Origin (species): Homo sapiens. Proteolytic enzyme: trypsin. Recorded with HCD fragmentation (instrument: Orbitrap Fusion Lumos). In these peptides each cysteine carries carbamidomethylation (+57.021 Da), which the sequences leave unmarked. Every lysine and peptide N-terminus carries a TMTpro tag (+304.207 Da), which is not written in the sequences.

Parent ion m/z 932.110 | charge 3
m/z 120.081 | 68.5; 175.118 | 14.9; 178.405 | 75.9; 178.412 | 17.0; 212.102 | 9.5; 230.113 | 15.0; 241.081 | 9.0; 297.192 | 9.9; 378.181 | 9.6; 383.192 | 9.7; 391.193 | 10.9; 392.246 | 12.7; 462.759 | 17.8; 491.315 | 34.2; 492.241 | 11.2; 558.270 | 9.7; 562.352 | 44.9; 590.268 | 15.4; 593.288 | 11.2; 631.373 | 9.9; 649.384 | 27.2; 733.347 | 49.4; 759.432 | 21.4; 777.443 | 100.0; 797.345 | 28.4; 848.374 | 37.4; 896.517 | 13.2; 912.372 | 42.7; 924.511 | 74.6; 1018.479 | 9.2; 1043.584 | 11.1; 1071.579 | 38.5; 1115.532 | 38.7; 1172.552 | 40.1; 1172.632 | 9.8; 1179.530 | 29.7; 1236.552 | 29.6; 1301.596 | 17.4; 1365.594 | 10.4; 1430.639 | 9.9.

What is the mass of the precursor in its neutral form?
Multiplying (m/z − 1.00728) by 3 gives a neutral mass of 2793.308 Da.

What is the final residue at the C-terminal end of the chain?
Arginine (R).

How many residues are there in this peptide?
The peptide is 23 residues long.

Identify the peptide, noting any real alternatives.
SVASQFFTQEEGPGIDGM(+15.99)TTSER
ID confidence: 99%
Lower-ranked matches: none close

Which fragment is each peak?
120.081 → imm(F)
175.118 → y1
212.102 → int GPG
230.113 → int TQ
383.192 → int PGID
391.193 → y3
392.246 → b1
491.315 → b2
492.241 → y4
558.270 → y11-CH4SO++
562.352 → b3
590.268 → y11++
593.288 → y5
631.373 → b4-H2O
649.384 → b4
733.347 → y7-CH4SO
759.432 → b5-H2O
777.443 → b5
797.345 → y7
848.374 → y8-CH4SO
896.517 → a6
912.372 → y8
924.511 → b6
1018.479 → y10-CH4SO
1043.584 → a7
1071.579 → b7
1115.532 → y11-CH4SO
1172.552 → y12-CH4SO
1172.632 → b8
1179.530 → y11
1236.552 → y12
1301.596 → y13-CH4SO
1365.594 → y13
1430.639 → y14-CH4SO

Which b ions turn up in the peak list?
b1, b2, b3, b4, b5, b6, b7 and b8.

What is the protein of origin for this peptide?
Symplekin (SYMPK, Q92797), residues 13 to 35.

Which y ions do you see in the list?
y1, y3, y4, y5, y7, y8, y11, y12 and y13.

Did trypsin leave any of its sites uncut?
There are none.